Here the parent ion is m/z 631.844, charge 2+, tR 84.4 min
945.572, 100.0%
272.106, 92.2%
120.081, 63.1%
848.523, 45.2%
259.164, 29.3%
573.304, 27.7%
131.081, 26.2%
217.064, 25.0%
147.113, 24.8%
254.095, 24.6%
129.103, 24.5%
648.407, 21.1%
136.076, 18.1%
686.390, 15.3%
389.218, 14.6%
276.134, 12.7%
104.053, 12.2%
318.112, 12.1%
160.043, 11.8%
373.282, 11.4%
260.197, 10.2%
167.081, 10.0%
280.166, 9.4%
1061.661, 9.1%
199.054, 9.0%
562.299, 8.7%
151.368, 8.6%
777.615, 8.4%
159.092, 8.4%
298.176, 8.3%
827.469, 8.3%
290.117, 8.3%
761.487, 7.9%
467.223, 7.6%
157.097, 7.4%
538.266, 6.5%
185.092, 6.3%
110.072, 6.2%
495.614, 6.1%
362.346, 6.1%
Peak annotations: 147.11 y_1 +K, 260.20 y_2 +L, 373.28 y_3 +I, 648.41 y_5 +FQ, 761.49 y_6 +L, 848.52 y_7 +S, 945.57 y_8 +P, 160.04 b_1 +[Formyl]-M, 217.06 b_2 +G, 318.11 b_3 +T, 129.10 y_1-H2O, 199.05 b_2-H2O, 290.12 a_3, 157.10 int PS-CO, 167.08 int PS-H2O, 185.09 int PS, 276.13 int FQ, 280.17 int PSL-H2O, 298.18 int PSL, 389.22 int LFQ, 573.30 int PSLFQ, 686.39 int PSLFQI, 104.05 imm M, 120.08 imm F
First choice: [Formyl]-MGTPSLFQILK
Confidence: 85%
Next best: other 15%
Modified residues: formylation on the N-terminus | Calculated monoisotopic mass: 1261.6740 Da | Matched intensity: 64% | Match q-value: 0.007

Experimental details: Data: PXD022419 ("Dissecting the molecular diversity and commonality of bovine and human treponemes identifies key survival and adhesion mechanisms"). Conditions of this sample: organism: Treponema phagedenis; material: cell pellet. Proteins were proteolysed with trypsin. Mass spectrometer: Q Exactive.